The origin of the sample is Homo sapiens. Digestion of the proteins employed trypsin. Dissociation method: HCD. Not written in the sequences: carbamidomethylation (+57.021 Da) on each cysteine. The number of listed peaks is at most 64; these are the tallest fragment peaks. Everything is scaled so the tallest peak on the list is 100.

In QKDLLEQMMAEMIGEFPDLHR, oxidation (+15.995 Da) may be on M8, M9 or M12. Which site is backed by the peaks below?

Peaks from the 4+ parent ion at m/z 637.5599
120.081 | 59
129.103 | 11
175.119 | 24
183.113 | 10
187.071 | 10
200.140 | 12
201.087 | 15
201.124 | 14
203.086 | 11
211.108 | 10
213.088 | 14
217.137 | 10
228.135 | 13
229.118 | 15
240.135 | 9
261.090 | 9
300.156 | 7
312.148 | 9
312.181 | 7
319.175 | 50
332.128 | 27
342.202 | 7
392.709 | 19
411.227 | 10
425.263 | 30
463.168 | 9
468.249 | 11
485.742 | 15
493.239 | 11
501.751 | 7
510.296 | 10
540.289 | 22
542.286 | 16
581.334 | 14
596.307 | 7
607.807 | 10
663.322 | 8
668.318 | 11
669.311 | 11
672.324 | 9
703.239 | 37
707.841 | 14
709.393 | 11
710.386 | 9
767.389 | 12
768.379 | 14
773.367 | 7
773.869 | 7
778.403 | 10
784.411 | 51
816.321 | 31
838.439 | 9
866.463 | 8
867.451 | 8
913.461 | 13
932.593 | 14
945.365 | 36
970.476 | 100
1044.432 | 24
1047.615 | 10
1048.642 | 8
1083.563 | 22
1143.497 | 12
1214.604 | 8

So it is M8: QKDLLEQM[+15.9949]MAEMIGEFPDLHR. Supporting ion data: b8^2 at 501.751 and y13^2 at 773.367. Fit: M8, not M9. The observation of y10^2 at 607.807, y11^2 at 672.324 and y12^2 at 707.841 is consistent with M8 and inconsistent with M12.

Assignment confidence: confident, 98%
Fragment assignments: 175.12 [y1]; 312.18 [y2]; 425.26 [y3]; 540.29 [y4]; 319.18 [y5^2]; 784.41 [y6]; 392.71 [y6^2]; 913.46 [y7]; 970.48 [y8]; 485.74 [y8^2]; 1083.56 [y9]; 542.29 [y9^2]; 1214.60 [y10]; 607.81 [y10^2]; 672.32 [y11^2]; 707.84 [y12^2]; 773.37 [y13^2]; 501.75 [b8^2]; 767.39 [y6-17]; 663.32 [y11-18^2]; 240.14 [b2-17]; 468.25 [b4-17]; 581.33 [b5-17]; 709.39 [b6-18]; 838.44 [b7-17]; 493.24 [b8-17^2]; 187.07 [internal GE]; 201.09 [internal AE]; 201.12 [internal DL-28]; 203.09 [internal MA]; 213.09 [internal PD]; 229.12 [internal DL]; 261.09 [internal EM]; 300.16 [internal IGE]; 332.13 [internal MAE]; 342.20 [internal DLL]; 463.17 [internal MAEM]; 120.08 [immonium F]; 773.87 [y13^2 13C]